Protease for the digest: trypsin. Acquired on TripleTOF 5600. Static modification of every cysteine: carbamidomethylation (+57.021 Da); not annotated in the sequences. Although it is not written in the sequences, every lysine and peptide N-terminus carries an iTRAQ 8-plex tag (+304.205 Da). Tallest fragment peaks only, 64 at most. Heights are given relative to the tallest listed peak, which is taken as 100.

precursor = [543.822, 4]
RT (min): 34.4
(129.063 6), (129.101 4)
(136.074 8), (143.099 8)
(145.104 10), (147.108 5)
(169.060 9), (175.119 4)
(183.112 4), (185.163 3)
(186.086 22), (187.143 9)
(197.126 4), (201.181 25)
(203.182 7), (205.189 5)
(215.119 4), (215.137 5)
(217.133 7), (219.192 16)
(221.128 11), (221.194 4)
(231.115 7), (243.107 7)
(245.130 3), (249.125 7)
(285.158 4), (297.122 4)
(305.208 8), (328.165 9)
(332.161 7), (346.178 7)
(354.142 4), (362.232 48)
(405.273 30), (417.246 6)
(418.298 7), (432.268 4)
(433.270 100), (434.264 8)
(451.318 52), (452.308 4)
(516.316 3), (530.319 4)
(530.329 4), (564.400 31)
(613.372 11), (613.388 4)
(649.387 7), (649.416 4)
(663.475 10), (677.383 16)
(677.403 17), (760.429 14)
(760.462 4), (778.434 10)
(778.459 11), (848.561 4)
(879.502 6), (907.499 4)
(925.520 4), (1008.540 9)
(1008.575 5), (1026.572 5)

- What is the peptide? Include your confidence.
  - GAPFTFTLGQGQVIK (prob. 99%)

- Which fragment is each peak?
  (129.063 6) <?>, (129.101 4) <?>
(136.074 8) <?>, (143.099 8) <?>
(145.104 10) <?>, (147.108 5) <?>
(169.060 9) <?>, (175.119 4) <?>
(183.112 4) <?>, (185.163 3) <?>
(186.086 22) <int(GQ)>, (187.143 9) <int(TL-CO)>
(197.126 4) <int(TL-H2O)>, (201.181 25) <?>
(203.182 7) <?>, (205.189 5) <?>
(215.119 4) <?>, (215.137 5) <int(TL)>
(217.133 7) <int(PF-CO)>, (219.192 16) <?>
(221.128 11) <int(FT-CO)>, (221.194 4) <?>
(231.115 7) <?>, (243.107 7) <int(GQG)>
(245.130 3) <int(PF)>, (249.125 7) <int(FT)>
(285.158 4) <int(GQV)>, (297.122 4) <?>
(305.208 8) <?>, (328.165 9) <int(PFT-H2O)>
(332.161 7) <?>, (346.178 7) <int(PFT)>
(354.142 4) <?>, (362.232 48) <b1>
(405.273 30) <a2>, (417.246 6) <?>
(418.298 7) <?>, (432.268 4) <?>
(433.270 100) <b2>, (434.264 8) <?>
(451.318 52) <y1>, (452.308 4) <?>
(516.316 3) <?>, (530.319 4) <b3>
(530.329 4) <?>, (564.400 31) <y2>
(613.372 11) <?>, (613.388 4) <?>
(649.387 7) <?>, (649.416 4) <?>
(663.475 10) <y3>, (677.383 16) <b4>
(677.403 17) <?>, (760.429 14) <b5-H2O>
(760.462 4) <?>, (778.434 10) <b5>
(778.459 11) <?>, (848.561 4) <y5>
(879.502 6) <?>, (907.499 4) <b6-H2O>
(925.520 4) <b6>, (1008.540 9) <b7-H2O>
(1008.575 5) <?>, (1026.572 5) <b7>